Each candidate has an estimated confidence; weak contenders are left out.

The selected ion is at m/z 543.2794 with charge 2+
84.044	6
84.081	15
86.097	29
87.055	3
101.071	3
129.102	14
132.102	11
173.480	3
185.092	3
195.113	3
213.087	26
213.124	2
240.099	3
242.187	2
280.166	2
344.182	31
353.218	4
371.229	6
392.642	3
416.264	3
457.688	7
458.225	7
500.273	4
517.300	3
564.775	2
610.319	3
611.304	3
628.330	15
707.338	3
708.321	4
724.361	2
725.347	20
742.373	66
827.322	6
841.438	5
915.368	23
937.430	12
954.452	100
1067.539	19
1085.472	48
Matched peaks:
132.102  y1 +I
344.182  y3 +PD
458.225  y4 +N
242.187  b2 +KL
371.229  b3 +E
500.273  b4 +E
628.330  b5 +Q
742.373  b6 +N
954.452  b8 +PD
353.218  b3-H2O
610.319  b5-H2O
611.304  b5-NH3
724.361  b6-H2O
725.347  b6-NH3
937.430  b8-NH3
185.092  int. PD-CO
213.087  int. PD
84.044  imm. E-H2O
84.081  imm. K-NH3
86.097  imm. L/I
87.055  imm. N
101.071  imm. Q
Proposed sequence: KLEEQNPDI
Confidence: 0.99
Also possible: n/a
Modified residues: none
Theoretical neutral mass: 1084.5401 Da
Mass error: +3.9 ppm
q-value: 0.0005
Taxon: Homo sapiens
Order taken from the database: K1-L2, P7-D8

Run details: The sample under study is from Homo sapiens. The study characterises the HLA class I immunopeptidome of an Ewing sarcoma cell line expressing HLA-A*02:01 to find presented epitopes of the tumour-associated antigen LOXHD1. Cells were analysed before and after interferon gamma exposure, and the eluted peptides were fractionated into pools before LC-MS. Conditions of this sample: run type: fraction series; strain: SK-N-MC expressing HLA-A*02:01; material: cells; health: Ewing sarcoma; treatment: untreated; extract: HLA class I peptides (bb7.2 immunoprecipitation); fraction: 2. No protease digestion was performed before the peptides were measured. Instrument used: Orbitrap Fusion.